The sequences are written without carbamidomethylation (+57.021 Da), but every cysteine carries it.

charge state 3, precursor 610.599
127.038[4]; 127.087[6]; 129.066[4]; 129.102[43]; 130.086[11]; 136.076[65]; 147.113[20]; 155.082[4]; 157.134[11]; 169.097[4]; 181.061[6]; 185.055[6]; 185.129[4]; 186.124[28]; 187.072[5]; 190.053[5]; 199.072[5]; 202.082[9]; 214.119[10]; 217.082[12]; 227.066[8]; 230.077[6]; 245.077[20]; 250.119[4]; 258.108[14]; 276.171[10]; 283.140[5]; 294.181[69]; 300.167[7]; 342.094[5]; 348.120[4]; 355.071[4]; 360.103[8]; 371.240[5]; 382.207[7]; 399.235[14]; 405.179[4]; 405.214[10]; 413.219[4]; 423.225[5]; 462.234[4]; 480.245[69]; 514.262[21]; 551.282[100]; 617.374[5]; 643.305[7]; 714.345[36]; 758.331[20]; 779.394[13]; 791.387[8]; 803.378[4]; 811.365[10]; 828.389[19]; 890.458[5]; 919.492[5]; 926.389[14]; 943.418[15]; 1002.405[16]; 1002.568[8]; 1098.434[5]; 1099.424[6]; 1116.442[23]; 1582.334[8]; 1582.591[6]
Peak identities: 129.066 [AG internal]; 129.102 [y1-H2O]; 130.086 [y1-NH3]; 136.076 [imm(Y)]; 147.113 [y1]; 169.097 [b2-NH3]; 186.124 [b2]; 187.072 [GE internal]; 202.082 [DN-CO internal]; 214.119 [NV internal]; 217.082 [DE-CO internal]; 227.066 [DE-H2O internal]; 230.077 [DN internal]; 245.077 [DE internal]; 258.108 [AGE internal]; 276.171 [y2-H2O]; 283.140 [b3-NH3]; 294.181 [y2]; 300.167 [b3]; 342.094 [DED-H2O internal]; 360.103 [DED internal]; 371.240 [a4]; 382.207 [b4-NH3]; 399.235 [b4]; 405.179 [AGEF internal]; 405.214 [y3-H2O]; 423.225 [y3]; 462.234 [y4-H2O]; 480.245 [y4]; 514.262 [b5]; 551.282 [y5]; 643.305 [b6]; 714.345 [y6]; 758.331 [b7]; 811.365 [y7-NH3]; 828.389 [y7]; 926.389 [y8-NH3]; 943.418 [y8]; 1002.405 [b9]; 1098.434 [b10-H2O]; 1099.424 [b10-NH3]; 1116.442 [b10]
Hits:
1. GKNVDEDEDNYAGEFK (confident)
Modifications: none; Molecular formula: C77H112N20O32; Intensity explained: 86%; Order not shown by the fragments: G1-K2

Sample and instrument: Species sampled: Schistosoma mansoni. Conditions of this sample: material: esophageal fragment; time: adult, 45 days after mouse infection. The digest was prepared with trypsin.